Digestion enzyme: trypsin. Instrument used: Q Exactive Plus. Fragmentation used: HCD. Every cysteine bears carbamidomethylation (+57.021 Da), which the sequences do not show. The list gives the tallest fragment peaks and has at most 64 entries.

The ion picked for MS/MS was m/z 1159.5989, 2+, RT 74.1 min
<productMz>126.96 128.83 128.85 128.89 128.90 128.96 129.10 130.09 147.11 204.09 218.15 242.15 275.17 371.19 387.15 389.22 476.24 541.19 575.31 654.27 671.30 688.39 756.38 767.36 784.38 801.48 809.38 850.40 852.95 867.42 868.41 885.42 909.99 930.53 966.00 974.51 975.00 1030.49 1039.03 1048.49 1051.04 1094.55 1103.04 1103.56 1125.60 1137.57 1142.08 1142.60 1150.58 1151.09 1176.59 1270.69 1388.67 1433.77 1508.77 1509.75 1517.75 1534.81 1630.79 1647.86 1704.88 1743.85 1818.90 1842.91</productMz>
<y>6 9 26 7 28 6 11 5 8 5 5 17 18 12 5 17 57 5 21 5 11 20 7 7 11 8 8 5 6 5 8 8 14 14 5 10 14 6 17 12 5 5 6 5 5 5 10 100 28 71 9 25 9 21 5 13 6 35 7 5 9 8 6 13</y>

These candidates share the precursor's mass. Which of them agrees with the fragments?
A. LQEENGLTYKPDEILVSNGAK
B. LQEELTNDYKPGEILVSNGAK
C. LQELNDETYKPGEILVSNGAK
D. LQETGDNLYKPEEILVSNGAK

A, i.e. LQEENGLTYKPDEILVSNGAK. Counting the matched b and y ions gives 30 for A, 20 for B, 19 for C and 19 for D.

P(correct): 99%
Peak labels: y1-18 at 129.10, y1-17 at 130.09, y1 at 147.11, y2 at 218.15, b2 at 242.15, y3 at 275.17, b3 at 371.19, int QEE at 387.15, y4 at 389.22, y5 at 476.24, y6 at 575.31, b6-17 at 654.27, b6 at 671.30, y7 at 688.39, b7-17 at 767.36, b7 at 784.38, y8 at 801.48, y16(2+) at 852.95, b8-18 at 867.42, b8-17 at 868.41, b8 at 885.42, y17(2+) at 909.99, y9 at 930.53, y18-17(2+) at 966.00, y18(2+) at 974.51, y18(2+) iso1 at 975.00, b9-18 at 1030.49, y19(2+) at 1039.03, b9 at 1048.49, b19(2+) at 1051.04, y20-17(2+) at 1094.55, y20(2+) at 1103.04, y11-17 at 1125.60, y11 at 1142.60, precursor-18(2+) at 1150.58, precursor-17(2+) at 1151.09, b10 at 1176.59, y12 at 1270.69, b12 at 1388.67, y13 at 1433.77, y14 at 1534.81, b14 at 1630.79, b15 at 1743.85, b16 at 1842.91